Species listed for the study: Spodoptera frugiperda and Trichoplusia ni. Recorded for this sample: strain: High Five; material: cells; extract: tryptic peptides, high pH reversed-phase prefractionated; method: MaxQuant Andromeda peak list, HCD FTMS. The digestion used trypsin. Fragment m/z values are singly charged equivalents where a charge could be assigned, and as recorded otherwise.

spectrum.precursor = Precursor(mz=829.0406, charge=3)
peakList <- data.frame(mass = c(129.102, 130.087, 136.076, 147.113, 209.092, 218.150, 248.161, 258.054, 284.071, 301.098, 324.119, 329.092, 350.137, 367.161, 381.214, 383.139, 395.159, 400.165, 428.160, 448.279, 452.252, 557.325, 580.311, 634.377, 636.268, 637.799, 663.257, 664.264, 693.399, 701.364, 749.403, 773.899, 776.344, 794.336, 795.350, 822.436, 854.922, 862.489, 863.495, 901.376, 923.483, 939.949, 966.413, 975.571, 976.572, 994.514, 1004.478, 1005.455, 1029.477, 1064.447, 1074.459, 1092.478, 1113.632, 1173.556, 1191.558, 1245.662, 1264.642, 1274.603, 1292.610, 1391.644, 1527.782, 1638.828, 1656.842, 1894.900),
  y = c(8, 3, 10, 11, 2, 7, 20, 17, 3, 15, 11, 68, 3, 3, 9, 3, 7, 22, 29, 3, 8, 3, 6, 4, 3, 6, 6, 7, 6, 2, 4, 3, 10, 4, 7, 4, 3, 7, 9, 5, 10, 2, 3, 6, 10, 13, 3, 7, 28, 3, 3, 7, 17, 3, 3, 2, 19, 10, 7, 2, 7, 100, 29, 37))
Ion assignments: y1 147.113; y2 218.150; y3 381.214; y4 452.252; y5 580.311; y6 693.399; y7 822.436; y8 923.483; y9 994.514; y12 1264.642; y13^2 701.364; y16^2 854.922; y18 1894.900; y19^2 1029.477; b2 258.054; b3 329.092; b4 428.160; y1-18 129.102; y1-17 130.087; a3 301.098; a4 400.165; int YGE 350.137; imm Y 136.076
Potential peptides:
- C[Carbamidomethyl]N[Ammonia-loss]AVYGEYGSHGNVATELQAYAK (prob. 75%)
Measured neutral mass: 2484.100 Da